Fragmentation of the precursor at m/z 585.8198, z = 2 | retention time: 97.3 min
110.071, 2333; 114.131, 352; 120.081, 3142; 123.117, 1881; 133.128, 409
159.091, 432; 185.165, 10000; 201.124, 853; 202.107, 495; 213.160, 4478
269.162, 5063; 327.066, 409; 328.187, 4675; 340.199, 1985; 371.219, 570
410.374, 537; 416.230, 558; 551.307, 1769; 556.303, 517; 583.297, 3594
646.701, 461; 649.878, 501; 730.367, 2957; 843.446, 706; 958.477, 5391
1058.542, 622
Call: LVDLFGWAHL
Certainty: high, 99%
Mods: none
Monoisotopic mass: 1169.6233 Da
Mass error: +1.5 ppm
From protein: Gamma-adducin (ADD3, Q9UEY8)
Protein positions: 147-156
Order taken from the database: L1-V2, G6-W7, H9-L10
Marked peaks: {"185.165": "a2", "958.477": "y8", "269.162": "y2", "328.187": "b3", "213.160": "b2", "583.297": "y5", "120.081": "immonium F", "730.367": "y6", "110.071": "immonium H", "340.199": "y3", "843.446": "y7", "159.091": "immonium W"}

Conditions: Sample source (organism): Homo sapiens. Conditions of this sample: strain: Jurkat; extract: K-GG peptide immunoprecipitation; method: SILAC triple labelling (light/medium/heavy), basic reversed-phase fractionation; fraction: basic reversed-phase fraction 4. The fragments were produced by HCD.